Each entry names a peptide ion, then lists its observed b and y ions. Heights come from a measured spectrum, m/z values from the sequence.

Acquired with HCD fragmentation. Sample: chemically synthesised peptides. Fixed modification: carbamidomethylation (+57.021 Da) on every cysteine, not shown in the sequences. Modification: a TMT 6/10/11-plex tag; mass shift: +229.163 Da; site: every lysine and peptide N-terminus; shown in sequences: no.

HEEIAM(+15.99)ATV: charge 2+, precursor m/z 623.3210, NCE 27
moz:478.739; RelativeIntensity:1000; id:b6++
moz:514.258; RelativeIntensity:580; id:b7++
moz:564.781; RelativeIntensity:340; id:b8++
moz:405.221; RelativeIntensity:260; id:b5++
moz:809.435; RelativeIntensity:200; id:b5+
moz:219.134; RelativeIntensity:150; id:y2+
moz:738.398; RelativeIntensity:150; id:b4+
moz:956.471; RelativeIntensity:130; id:b6+
moz:1027.508; RelativeIntensity:110; id:b7+
moz:625.314; RelativeIntensity:70; id:b3+
moz:290.171; RelativeIntensity:50; id:y3+
moz:369.703; RelativeIntensity:50; id:b4++
moz:437.206; RelativeIntensity:40; id:y4+
moz:508.244; RelativeIntensity:20; id:y5+
moz:367.229; RelativeIntensity:10; id:b1+
moz:496.272; RelativeIntensity:10; id:b2+

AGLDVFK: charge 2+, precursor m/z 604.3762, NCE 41
moz:586.340; RelativeIntensity:1000; id:b4+
moz:376.276; RelativeIntensity:360; id:y1+
moz:622.413; RelativeIntensity:310; id:y3+
moz:523.344; RelativeIntensity:300; id:y2+
moz:301.207; RelativeIntensity:210; id:b1+
moz:358.229; RelativeIntensity:210; id:b2+
moz:685.408; RelativeIntensity:210; id:b5+
moz:737.440; RelativeIntensity:130; id:y4+
moz:471.313; RelativeIntensity:120; id:b3+
moz:907.545; RelativeIntensity:120; id:y6+
moz:832.477; RelativeIntensity:90; id:b6+
moz:369.223; RelativeIntensity:20; id:y4++

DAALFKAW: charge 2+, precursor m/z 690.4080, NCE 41
moz:487.271; RelativeIntensity:1000; id:b3+
moz:600.355; RelativeIntensity:850; id:b4+
moz:345.197; RelativeIntensity:500; id:b1+
moz:747.424; RelativeIntensity:460; id:b5+
moz:416.234; RelativeIntensity:420; id:b2+
moz:633.392; RelativeIntensity:280; id:y3+
moz:780.461; RelativeIntensity:270; id:y4+
moz:1035.619; RelativeIntensity:200; id:y7+
moz:552.845; RelativeIntensity:180; id:b6++
moz:893.545; RelativeIntensity:140; id:y5+
moz:964.582; RelativeIntensity:120; id:y6+
moz:588.363; RelativeIntensity:100; id:b7++
moz:205.097; RelativeIntensity:70; id:y1+

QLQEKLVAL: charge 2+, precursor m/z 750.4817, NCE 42
moz:543.340; RelativeIntensity:1000; id:b5++
moz:358.229; RelativeIntensity:990; id:b1+
moz:599.882; RelativeIntensity:830; id:b6++
moz:728.414; RelativeIntensity:500; id:b4+
moz:599.371; RelativeIntensity:470; id:b3+
moz:471.313; RelativeIntensity:400; id:b2+
moz:649.416; RelativeIntensity:380; id:b7++
moz:1142.735; RelativeIntensity:140; id:y8+
moz:684.934; RelativeIntensity:110; id:b8++
moz:772.549; RelativeIntensity:110; id:y5+
moz:901.592; RelativeIntensity:110; id:y6+
moz:1029.651; RelativeIntensity:70; id:y7+
moz:203.139; RelativeIntensity:30; id:y2+
moz:1085.672; RelativeIntensity:20; id:b5+
moz:132.102; RelativeIntensity:10; id:y1+
moz:1198.756; RelativeIntensity:10; id:b6+

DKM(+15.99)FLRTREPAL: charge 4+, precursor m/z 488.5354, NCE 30
moz:132.102; RelativeIntensity:1000; id:y1+
moz:536.315; RelativeIntensity:800; id:y11+++
moz:300.192; RelativeIntensity:600; id:y3+
moz:478.288; RelativeIntensity:600; id:y8++
moz:551.317; RelativeIntensity:600; id:b9+++
moz:345.197; RelativeIntensity:400; id:b1+
moz:422.586; RelativeIntensity:400; id:b6+++
moz:425.249; RelativeIntensity:400; id:b3++
moz:456.269; RelativeIntensity:400; id:b7+++
moz:498.783; RelativeIntensity:400; id:b4++
moz:508.302; RelativeIntensity:200; id:b8+++
moz:686.383; RelativeIntensity:200; id:y6+

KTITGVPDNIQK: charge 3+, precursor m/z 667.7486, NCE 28
moz:480.318; RelativeIntensity:1000; id:b5++
moz:943.541; RelativeIntensity:710; id:y6+
moz:529.852; RelativeIntensity:680; id:b6++
moz:504.334; RelativeIntensity:560; id:y2+
moz:959.629; RelativeIntensity:350; id:b5+
moz:1058.697; RelativeIntensity:330; id:b6+
moz:376.276; RelativeIntensity:320; id:y1+
moz:731.461; RelativeIntensity:270; id:y4+
moz:635.892; RelativeIntensity:240; id:b8++
moz:451.807; RelativeIntensity:230; id:b4++
moz:472.274; RelativeIntensity:220; id:y6++
moz:846.488; RelativeIntensity:170; id:y5+
moz:401.284; RelativeIntensity:160; id:b3++
moz:692.914; RelativeIntensity:160; id:b9++
moz:617.418; RelativeIntensity:150; id:y3+
moz:344.742; RelativeIntensity:140; id:b2++
moz:587.428; RelativeIntensity:80; id:b1+
moz:902.608; RelativeIntensity:80; id:b4+
moz:688.476; RelativeIntensity:60; id:b2+
moz:749.456; RelativeIntensity:60; id:b10++
moz:801.560; RelativeIntensity:60; id:b3+
moz:1200.679; RelativeIntensity:50; id:y9+
moz:294.218; RelativeIntensity:40; id:b1++
moz:1099.631; RelativeIntensity:40; id:y8+
moz:1270.777; RelativeIntensity:30; id:b8+
moz:813.485; RelativeIntensity:20; id:b11++
moz:1384.820; RelativeIntensity:20; id:b9+
moz:578.379; RelativeIntensity:10; id:b7++
moz:1042.609; RelativeIntensity:10; id:y7+
moz:1414.810; RelativeIntensity:10; id:y11+
moz:1497.904; RelativeIntensity:10; id:b10+

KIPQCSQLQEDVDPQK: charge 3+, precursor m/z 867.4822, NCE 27
moz:601.387; RelativeIntensity:1000; id:y3+
moz:1000.530; RelativeIntensity:820; id:b13++
moz:893.482; RelativeIntensity:410; id:b11++
moz:707.418; RelativeIntensity:350; id:b8++
moz:771.447; RelativeIntensity:340; id:b9++
moz:650.876; RelativeIntensity:320; id:b7++
moz:835.969; RelativeIntensity:270; id:b10++
moz:716.414; RelativeIntensity:240; id:y4+
moz:943.016; RelativeIntensity:200; id:b12++
moz:700.512; RelativeIntensity:160; id:b2+
moz:1059.552; RelativeIntensity:140; id:y7+
moz:930.509; RelativeIntensity:130; id:y6+
moz:815.482; RelativeIntensity:100; id:y5+
moz:1187.611; RelativeIntensity:100; id:y8+
moz:376.276; RelativeIntensity:90; id:y1+
moz:301.197; RelativeIntensity:70; id:y3++
moz:350.760; RelativeIntensity:70; id:b2++
moz:586.847; RelativeIntensity:60; id:b6++
moz:587.428; RelativeIntensity:60; id:b1+
moz:1300.745; RelativeIntensity:60; id:b7+
moz:950.967; RelativeIntensity:50; id:y14++
moz:463.315; RelativeIntensity:40; id:b4++
moz:543.331; RelativeIntensity:40; id:b5++
moz:504.334; RelativeIntensity:30; id:y2+
moz:1413.829; RelativeIntensity:30; id:b8+
moz:294.218; RelativeIntensity:20; id:b1++
moz:925.624; RelativeIntensity:20; id:b4+
moz:1085.654; RelativeIntensity:20; id:b5+
moz:1113.085; RelativeIntensity:20; id:b15++
moz:1172.686; RelativeIntensity:20; id:b6+
moz:358.711; RelativeIntensity:10; id:y4++
moz:594.309; RelativeIntensity:10; id:y8++
moz:1007.509; RelativeIntensity:10; id:y15++
moz:1515.785; RelativeIntensity:10; id:y11+

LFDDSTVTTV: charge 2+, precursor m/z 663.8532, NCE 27
moz:1007.525; RelativeIntensity:1000; id:b7+
moz:908.456; RelativeIntensity:870; id:b6+
moz:219.134; RelativeIntensity:820; id:y2+
moz:1108.572; RelativeIntensity:440; id:b8+
moz:320.182; RelativeIntensity:410; id:y3+
moz:807.409; RelativeIntensity:190; id:b5+
moz:720.377; RelativeIntensity:160; id:b4+
moz:605.350; RelativeIntensity:140; id:b3+

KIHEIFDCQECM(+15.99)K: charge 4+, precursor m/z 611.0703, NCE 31
moz:671.400; RelativeIntensity:1000; id:b7++
moz:376.276; RelativeIntensity:450; id:y1+
moz:683.342; RelativeIntensity:430; id:y3+
moz:523.311; RelativeIntensity:390; id:y2+
moz:540.352; RelativeIntensity:380; id:b5++
moz:751.416; RelativeIntensity:370; id:b8++
moz:483.810; RelativeIntensity:310; id:b4++
moz:613.887; RelativeIntensity:290; id:b6++
moz:815.445; RelativeIntensity:290; id:b9++
moz:447.936; RelativeIntensity:280; id:b7+++
moz:879.966; RelativeIntensity:260; id:b10++
moz:342.175; RelativeIntensity:230; id:y3++
moz:812.384; RelativeIntensity:180; id:y4+
moz:501.279; RelativeIntensity:120; id:b8+++
moz:543.966; RelativeIntensity:120; id:b9+++
moz:586.980; RelativeIntensity:110; id:b10+++
moz:419.289; RelativeIntensity:80; id:b3++
moz:262.159; RelativeIntensity:60; id:y2++
moz:360.571; RelativeIntensity:50; id:b5+++
moz:322.876; RelativeIntensity:30; id:b4+++
moz:409.594; RelativeIntensity:20; id:b6+++
moz:587.428; RelativeIntensity:20; id:b1+
moz:350.760; RelativeIntensity:10; id:b2++
moz:406.696; RelativeIntensity:10; id:y4++
moz:700.512; RelativeIntensity:10; id:b2+
moz:940.443; RelativeIntensity:10; id:y5+
moz:959.981; RelativeIntensity:10; id:b11++
moz:966.614; RelativeIntensity:10; id:b4+
moz:1079.698; RelativeIntensity:10; id:b5+

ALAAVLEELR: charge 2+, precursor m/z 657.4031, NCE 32
moz:288.203; RelativeIntensity:1000; id:y2+
moz:1026.603; RelativeIntensity:760; id:b8+
moz:655.434; RelativeIntensity:520; id:b5+
moz:175.119; RelativeIntensity:390; id:y1+
moz:897.561; RelativeIntensity:390; id:b7+
moz:1013.599; RelativeIntensity:380; id:y9+
moz:301.207; RelativeIntensity:370; id:b1+
moz:768.518; RelativeIntensity:320; id:b6+
moz:900.515; RelativeIntensity:320; id:y8+
moz:414.291; RelativeIntensity:290; id:b2+
moz:556.366; RelativeIntensity:290; id:b4+
moz:417.246; RelativeIntensity:240; id:y3+
moz:485.328; RelativeIntensity:230; id:b3+
moz:829.478; RelativeIntensity:200; id:y7+
moz:1139.687; RelativeIntensity:120; id:b9+
moz:758.441; RelativeIntensity:100; id:y6+
moz:659.372; RelativeIntensity:90; id:y5+
moz:546.288; RelativeIntensity:30; id:y4+

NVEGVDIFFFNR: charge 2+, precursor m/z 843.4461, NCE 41
moz:843.441; RelativeIntensity:1000; id:b6+
moz:344.213; RelativeIntensity:383; id:b1+
moz:175.119; RelativeIntensity:222; id:y1+
moz:629.346; RelativeIntensity:153; id:b4+
moz:956.525; RelativeIntensity:153; id:b7+
moz:572.324; RelativeIntensity:149; id:b3+
moz:443.282; RelativeIntensity:134; id:b2+
moz:1114.568; RelativeIntensity:96; id:y9+
moz:728.414; RelativeIntensity:65; id:b5+
moz:1103.593; RelativeIntensity:65; id:b8+
moz:730.367; RelativeIntensity:57; id:y5+
moz:436.230; RelativeIntensity:54; id:y3+
moz:583.299; RelativeIntensity:50; id:y4+
moz:289.162; RelativeIntensity:42; id:y2+
moz:1243.611; RelativeIntensity:42; id:y10+
moz:958.478; RelativeIntensity:38; id:y7+
moz:1342.679; RelativeIntensity:38; id:y11+
moz:1057.547; RelativeIntensity:11; id:y8+
moz:1250.662; RelativeIntensity:11; id:b9+

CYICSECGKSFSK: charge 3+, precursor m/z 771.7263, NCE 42
moz:390.201; RelativeIntensity:1000; id:b1+
moz:553.264; RelativeIntensity:540; id:b2+
moz:463.308; RelativeIntensity:290; id:y2+
moz:376.276; RelativeIntensity:280; id:y1+
moz:666.348; RelativeIntensity:250; id:b3+
moz:697.408; RelativeIntensity:240; id:y4+
moz:610.376; RelativeIntensity:140; id:y3+
moz:826.379; RelativeIntensity:100; id:b4+
moz:1042.453; RelativeIntensity:80; id:b6+
moz:636.363; RelativeIntensity:60; id:y7++
moz:824.415; RelativeIntensity:50; id:y10++
moz:913.411; RelativeIntensity:50; id:b5+
moz:527.837; RelativeIntensity:30; id:y5++
moz:556.347; RelativeIntensity:30; id:y6++
moz:744.400; RelativeIntensity:30; id:y9++
moz:808.885; RelativeIntensity:30; id:b9++
moz:962.489; RelativeIntensity:30; id:y12++
moz:1202.484; RelativeIntensity:30; id:b7+
moz:852.401; RelativeIntensity:20; id:b10++
moz:1111.688; RelativeIntensity:20; id:y6+
moz:1259.506; RelativeIntensity:20; id:b8+
moz:1271.718; RelativeIntensity:20; id:y7+
moz:700.884; RelativeIntensity:10; id:y8++
moz:880.957; RelativeIntensity:10; id:y11++
moz:1647.823; RelativeIntensity:10; id:y10+

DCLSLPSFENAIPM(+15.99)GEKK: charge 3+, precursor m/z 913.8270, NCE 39
moz:705.344; RelativeIntensity:1000; id:b4+
moz:818.428; RelativeIntensity:910; id:b5+
moz:618.312; RelativeIntensity:380; id:b3+
moz:345.197; RelativeIntensity:360; id:b1+
moz:505.228; RelativeIntensity:360; id:b2+
moz:376.276; RelativeIntensity:330; id:y1+
moz:1002.513; RelativeIntensity:110; id:b7+
moz:733.534; RelativeIntensity:100; id:y2+
moz:919.598; RelativeIntensity:100; id:y4+
moz:582.347; RelativeIntensity:90; id:y6++
moz:460.302; RelativeIntensity:70; id:y4++
moz:367.270; RelativeIntensity:50; id:y2++
moz:1163.686; RelativeIntensity:50; id:y6+
moz:1278.624; RelativeIntensity:50; id:b9+
moz:1149.581; RelativeIntensity:40; id:b8+
moz:915.481; RelativeIntensity:30; id:b6+
moz:1392.667; RelativeIntensity:30; id:b10+
moz:862.576; RelativeIntensity:20; id:y3+
moz:1463.704; RelativeIntensity:20; id:b11+
moz:431.792; RelativeIntensity:10; id:y3++
moz:638.889; RelativeIntensity:10; id:y7++

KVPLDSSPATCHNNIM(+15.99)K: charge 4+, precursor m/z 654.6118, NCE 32
moz:506.334; RelativeIntensity:1000; id:b5++
moz:593.366; RelativeIntensity:930; id:b7++
moz:677.411; RelativeIntensity:590; id:b9++
moz:376.276; RelativeIntensity:400; id:y1+
moz:343.752; RelativeIntensity:370; id:b2++
moz:727.935; RelativeIntensity:330; id:b10++
moz:294.218; RelativeIntensity:310; id:b1++
moz:549.850; RelativeIntensity:300; id:b6++
moz:587.428; RelativeIntensity:240; id:b1+
moz:622.670; RelativeIntensity:210; id:b13+++
moz:523.311; RelativeIntensity:200; id:y2+
moz:807.950; RelativeIntensity:160; id:b11++
moz:1185.724; RelativeIntensity:160; id:b7+
moz:448.820; RelativeIntensity:130; id:b4++
moz:660.684; RelativeIntensity:120; id:b14+++
moz:1011.660; RelativeIntensity:110; id:b5+
moz:641.892; RelativeIntensity:90; id:b8++
moz:750.438; RelativeIntensity:90; id:y4+
moz:636.395; RelativeIntensity:80; id:y3+
moz:864.481; RelativeIntensity:80; id:y5+
moz:584.655; RelativeIntensity:50; id:b12+++
moz:392.278; RelativeIntensity:40; id:b3++
moz:501.274; RelativeIntensity:30; id:y6++
moz:698.379; RelativeIntensity:30; id:b15+++
moz:876.479; RelativeIntensity:30; id:b12++
moz:933.501; RelativeIntensity:30; id:b13++
moz:581.289; RelativeIntensity:20; id:y7++
moz:715.858; RelativeIntensity:20; id:y10++
moz:896.633; RelativeIntensity:20; id:b4+
moz:1353.814; RelativeIntensity:20; id:b9+
moz:262.159; RelativeIntensity:10; id:y2++
moz:1454.862; RelativeIntensity:10; id:b10+